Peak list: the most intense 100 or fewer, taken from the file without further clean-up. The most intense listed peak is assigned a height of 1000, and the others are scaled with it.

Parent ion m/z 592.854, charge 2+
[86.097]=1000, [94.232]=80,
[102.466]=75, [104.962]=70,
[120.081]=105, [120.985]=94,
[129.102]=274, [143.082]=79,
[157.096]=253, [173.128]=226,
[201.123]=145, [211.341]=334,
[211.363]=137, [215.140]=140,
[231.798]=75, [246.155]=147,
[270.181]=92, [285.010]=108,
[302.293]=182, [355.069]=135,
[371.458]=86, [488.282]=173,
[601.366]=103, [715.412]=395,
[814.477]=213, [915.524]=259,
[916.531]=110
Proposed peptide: GVLTVNLIEAR
Certainty: 0.99
Modifications: none
Calculated mass: 1183.6925 Da
Order taken from the database: G1-V2, I8-E9, A10-R11
Fragment matches: 246.155 y2; 488.282 y4; 601.366 y5; 715.412 y6; 814.477 y7; 915.524 y8; 157.096 b2; 270.181 b3; 129.102 a2; 173.128 int(TV-CO); 201.123 int(TV); 215.140 int(LT); 86.097 imm. L/I; 916.531 y8 13C

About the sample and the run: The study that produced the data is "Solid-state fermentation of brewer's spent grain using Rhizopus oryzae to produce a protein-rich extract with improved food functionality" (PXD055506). Organisms in this study: Hordeum vulgare and Rhizopus arrhizus. Proteins extracted in iST PreOmics Lyse buffer with focused ultrasonication, digested with the iST PreOmics kit; LC-MS/MS on a Q Exactive HF. The sample: treatment: solid-state fermentation with Rhizopus oryzae; material: brewer's spent grain. Enzyme: trypsin. MS/MS on Q Exactive HF, fragmentation by HCD.